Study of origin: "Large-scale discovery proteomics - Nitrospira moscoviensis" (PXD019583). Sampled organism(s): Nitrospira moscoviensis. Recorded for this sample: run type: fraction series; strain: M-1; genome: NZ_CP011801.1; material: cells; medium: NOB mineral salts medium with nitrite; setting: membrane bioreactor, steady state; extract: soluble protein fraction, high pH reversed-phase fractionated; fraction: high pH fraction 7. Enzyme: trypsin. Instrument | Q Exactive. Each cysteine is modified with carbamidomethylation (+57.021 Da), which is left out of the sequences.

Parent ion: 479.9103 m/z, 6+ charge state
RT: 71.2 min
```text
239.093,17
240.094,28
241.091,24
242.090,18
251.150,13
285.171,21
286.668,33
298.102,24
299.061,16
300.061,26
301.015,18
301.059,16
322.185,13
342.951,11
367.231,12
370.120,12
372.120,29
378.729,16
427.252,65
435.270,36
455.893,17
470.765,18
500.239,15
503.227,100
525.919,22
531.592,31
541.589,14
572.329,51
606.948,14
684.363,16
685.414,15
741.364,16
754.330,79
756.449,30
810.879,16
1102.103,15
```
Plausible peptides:
1. GNDRGELFHQTHDIAGSVSPALHLFR: 90%
Mods: none
Molecular formula: C126H192N40O38
Calculated monoisotopic mass: 2873.4321 Da
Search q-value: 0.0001
Order taken from the database: G1-D13, A15-V18, F25-R26
Peaks accounted for:
```text
239.093,17 [?]
240.094,28 [?]
241.091,24 [?]
242.090,18 [?]
251.150,13 [int. LH]
285.171,21 [y7+++]
286.668,33 [y4++]
298.102,24 [?]
299.061,16 [?]
300.061,26 [?]
301.015,18 [?]
301.059,16 [?]
322.185,13 [y2+]
342.951,11 [?]
367.231,12 [?]
370.120,12 [?]
372.120,29 [?]
378.729,16 [y6++]
427.252,65 [y7++]
435.270,36 [y3+]
455.893,17 [?]
470.765,18 [y8++]
500.239,15 [?]
503.227,100 [b13+++]
525.919,22 [?]
531.592,31 [?]
541.589,14 [?]
572.329,51 [y4+]
606.948,14 [?]
684.363,16 [?]
685.414,15 [y5+]
741.364,16 [?]
754.330,79 [b13++]
756.449,30 [y6+]
810.879,16 [b14++]
1102.103,15 [?]
```